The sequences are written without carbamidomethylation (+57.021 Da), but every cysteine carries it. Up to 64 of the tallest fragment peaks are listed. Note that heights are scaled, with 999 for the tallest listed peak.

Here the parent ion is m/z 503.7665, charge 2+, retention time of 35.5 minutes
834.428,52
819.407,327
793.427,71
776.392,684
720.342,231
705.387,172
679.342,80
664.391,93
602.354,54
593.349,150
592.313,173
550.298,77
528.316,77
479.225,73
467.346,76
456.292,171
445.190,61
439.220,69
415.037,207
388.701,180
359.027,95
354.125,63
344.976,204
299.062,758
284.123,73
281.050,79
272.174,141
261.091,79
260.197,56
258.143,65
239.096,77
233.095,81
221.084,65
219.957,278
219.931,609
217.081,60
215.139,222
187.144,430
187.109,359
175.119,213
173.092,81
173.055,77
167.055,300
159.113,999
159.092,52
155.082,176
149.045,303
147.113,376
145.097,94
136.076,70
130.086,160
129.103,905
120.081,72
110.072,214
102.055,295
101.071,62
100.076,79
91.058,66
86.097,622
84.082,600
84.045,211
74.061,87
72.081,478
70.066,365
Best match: ATELLM[+15.9949]NAK [90%]
Modified residues: oxidation on M6 | Elemental formula: C42H75N11O15S | Calculated monoisotopic mass: 1005.5165 Da | Intensity explained: 30% | Organism: Drosophila melanogaster
Assigned peaks:
ion	m/z
imm. T	74.061
imm. E-H2O	84.045
imm. K-NH3	84.082
imm. L/I	86.097
imm. E	102.055
y1-H2O	129.103
y1-NH3	130.086
a2	145.097
y1	147.113
b2-H2O	155.082
b2	173.092
b3-H2O	284.123
y4	479.225
y5	592.313
y6	705.387
y7	834.428
Likely co-fragmented peptide: TLEAHALPR (2+, m/z 504.28): y1 175.119, b2 215.139, y4 456.292, y5 593.349, y6 664.391, y7 793.427

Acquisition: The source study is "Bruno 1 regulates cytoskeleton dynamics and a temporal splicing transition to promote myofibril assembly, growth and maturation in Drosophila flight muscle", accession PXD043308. Biological source: Drosophila melanogaster. Recorded for this sample: material: flight muscle. The sample was digested using trypsin. Fragmentation by HCD; spectra measured on Q Exactive HF.